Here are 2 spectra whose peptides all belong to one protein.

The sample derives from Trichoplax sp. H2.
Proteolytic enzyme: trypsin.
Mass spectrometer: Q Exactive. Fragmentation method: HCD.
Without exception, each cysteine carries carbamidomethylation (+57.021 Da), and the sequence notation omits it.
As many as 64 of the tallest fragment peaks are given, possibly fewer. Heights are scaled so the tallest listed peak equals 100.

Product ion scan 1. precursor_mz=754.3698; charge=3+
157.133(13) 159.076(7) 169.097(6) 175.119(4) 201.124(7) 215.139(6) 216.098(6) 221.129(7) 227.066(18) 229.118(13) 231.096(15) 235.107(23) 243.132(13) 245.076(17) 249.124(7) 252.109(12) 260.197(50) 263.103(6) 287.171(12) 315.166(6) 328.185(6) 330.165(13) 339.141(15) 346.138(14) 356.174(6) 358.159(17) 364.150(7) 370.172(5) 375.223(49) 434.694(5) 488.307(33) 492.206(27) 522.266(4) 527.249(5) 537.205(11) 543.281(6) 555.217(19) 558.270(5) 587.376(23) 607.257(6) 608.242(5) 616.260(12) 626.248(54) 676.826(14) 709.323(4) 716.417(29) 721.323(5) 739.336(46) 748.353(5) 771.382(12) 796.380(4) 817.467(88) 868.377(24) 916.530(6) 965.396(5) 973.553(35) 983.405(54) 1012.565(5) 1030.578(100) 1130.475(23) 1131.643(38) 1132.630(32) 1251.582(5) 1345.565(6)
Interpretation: GGHSSEALEDFTGGVTEVIDLK - 0.99
Assigned peaks:
mz,ion
260.197,y2
375.223,y3
488.307,y4
587.376,y5
716.417,y6
817.467,y7
916.530,y8
973.553,y9
1030.578,y10
252.109,b3
339.141,b4
555.217,b6
626.248,b7
739.336,b8
370.172,b8++
868.377,b9
434.694,b9++
983.405,b10
492.206,b10++
1130.475,b11
616.260,b12++
1345.565,b14
1012.565,y10-H2O
537.205,b6-H2O
608.242,b7-H2O
721.323,b8-H2O
965.396,b10-H2O
607.257,b12-H2O++
159.076,TG internal
201.124,VT internal
215.139,LE-CO internal
216.098,TGG internal
221.129,FT-CO internal
227.066,ED-H2O internal
229.118,EV internal
231.096,TE internal
235.107,DF-CO internal
243.132,LE internal
245.076,ED internal
249.124,FT internal
263.103,DF internal
315.166,TGGV internal
328.185,VID internal
330.165,VTE internal
346.138,DFT-H2O internal
358.159,LED internal
364.150,DFT internal

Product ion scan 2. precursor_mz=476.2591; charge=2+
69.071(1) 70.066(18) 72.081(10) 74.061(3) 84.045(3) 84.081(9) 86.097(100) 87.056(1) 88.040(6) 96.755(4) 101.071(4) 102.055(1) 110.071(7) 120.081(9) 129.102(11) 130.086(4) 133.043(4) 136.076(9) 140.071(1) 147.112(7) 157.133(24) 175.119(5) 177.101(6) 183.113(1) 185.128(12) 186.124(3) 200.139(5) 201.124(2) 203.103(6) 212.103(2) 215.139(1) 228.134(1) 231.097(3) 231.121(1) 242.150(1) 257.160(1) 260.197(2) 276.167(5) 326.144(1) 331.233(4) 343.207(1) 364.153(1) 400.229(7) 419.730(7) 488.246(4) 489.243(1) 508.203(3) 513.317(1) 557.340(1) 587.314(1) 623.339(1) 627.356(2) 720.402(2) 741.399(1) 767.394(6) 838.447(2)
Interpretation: LAGSYEALK - 0.99
Assigned peaks:
mz,ion
147.112,y1
260.197,y2
331.233,y3
623.339,y5
767.394,y7
185.128,b2
242.150,b3
129.102,y1-H2O
130.086,y1-NH3
157.133,a2
364.153,YEA internal
84.045,immonium E-H2O
84.081,immonium K-NH3
86.097,immonium L/I
102.055,immonium E
136.076,immonium Y

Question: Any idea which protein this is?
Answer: Calpain-3 (TRIADDRAFT_63582, B3RJS5, Trichoplax adhaerens).

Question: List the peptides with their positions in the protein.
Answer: LAGSYEALK (167-175), GGHSSEALEDFTGGVTEVIDLK (176-197).

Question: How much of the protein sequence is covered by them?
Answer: Coverage = 31/692 residues = 4%.